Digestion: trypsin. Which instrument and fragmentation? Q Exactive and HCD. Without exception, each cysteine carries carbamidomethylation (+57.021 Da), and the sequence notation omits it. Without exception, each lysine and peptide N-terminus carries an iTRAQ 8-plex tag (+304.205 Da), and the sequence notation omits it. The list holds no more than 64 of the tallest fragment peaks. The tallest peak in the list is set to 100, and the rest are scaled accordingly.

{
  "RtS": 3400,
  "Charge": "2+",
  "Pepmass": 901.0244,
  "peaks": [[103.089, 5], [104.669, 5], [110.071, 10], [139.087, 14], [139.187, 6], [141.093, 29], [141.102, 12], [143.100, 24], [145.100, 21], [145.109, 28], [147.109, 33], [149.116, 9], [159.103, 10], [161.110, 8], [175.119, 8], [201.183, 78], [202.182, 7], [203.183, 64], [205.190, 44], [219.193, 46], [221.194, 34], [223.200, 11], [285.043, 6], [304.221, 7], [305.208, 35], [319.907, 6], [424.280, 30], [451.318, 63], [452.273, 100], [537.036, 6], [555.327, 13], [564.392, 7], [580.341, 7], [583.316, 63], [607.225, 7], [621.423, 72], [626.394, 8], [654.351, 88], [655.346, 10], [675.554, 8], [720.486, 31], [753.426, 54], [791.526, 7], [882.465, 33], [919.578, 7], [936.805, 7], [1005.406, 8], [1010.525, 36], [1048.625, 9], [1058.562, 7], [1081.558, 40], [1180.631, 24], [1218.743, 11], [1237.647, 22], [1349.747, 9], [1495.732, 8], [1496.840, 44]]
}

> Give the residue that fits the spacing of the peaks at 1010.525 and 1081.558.
The residue mass of alanine (A) is 71.037, which matches the gap of 71.033.

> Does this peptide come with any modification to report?
No modifications to list.

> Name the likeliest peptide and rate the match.
FMAVEQAVGLK - very strong

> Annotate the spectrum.
b1 452.273, b3 654.351, y3 621.423, b2 583.316, y1 451.318, b4 753.426, b7 1081.558, b6 1010.525, b5 882.465, y4 720.486, a1 424.280, b8 1180.631, b9 1237.647, a2 555.327, y9 1218.743, y7 1048.625, y10 1349.747, y6 919.578, y2 564.392, y5 791.526

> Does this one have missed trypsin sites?
Zero.

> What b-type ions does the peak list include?
b1, b2, b3, b4, b5, b6, b7, b8 and b9.